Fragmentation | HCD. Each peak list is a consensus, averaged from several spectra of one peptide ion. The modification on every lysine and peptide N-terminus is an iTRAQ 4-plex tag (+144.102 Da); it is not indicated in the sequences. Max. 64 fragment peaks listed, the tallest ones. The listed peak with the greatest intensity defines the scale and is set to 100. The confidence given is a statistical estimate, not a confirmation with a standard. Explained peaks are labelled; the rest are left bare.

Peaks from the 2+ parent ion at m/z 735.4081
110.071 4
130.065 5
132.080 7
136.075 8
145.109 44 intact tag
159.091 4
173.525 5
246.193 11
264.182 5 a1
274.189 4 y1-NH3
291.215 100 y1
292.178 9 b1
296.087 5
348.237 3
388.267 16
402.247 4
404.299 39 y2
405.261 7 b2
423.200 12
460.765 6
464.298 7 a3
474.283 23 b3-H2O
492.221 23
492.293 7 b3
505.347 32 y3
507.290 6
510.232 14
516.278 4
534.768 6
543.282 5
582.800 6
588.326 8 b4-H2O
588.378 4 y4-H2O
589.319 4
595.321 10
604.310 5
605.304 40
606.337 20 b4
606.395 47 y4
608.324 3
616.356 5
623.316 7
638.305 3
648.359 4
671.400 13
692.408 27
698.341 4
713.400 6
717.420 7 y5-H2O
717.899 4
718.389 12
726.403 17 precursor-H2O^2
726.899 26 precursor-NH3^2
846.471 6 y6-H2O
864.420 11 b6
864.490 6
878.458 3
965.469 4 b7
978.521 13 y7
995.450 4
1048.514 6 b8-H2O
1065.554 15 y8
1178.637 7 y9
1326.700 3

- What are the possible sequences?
  1. FLSNEETTIK, 99%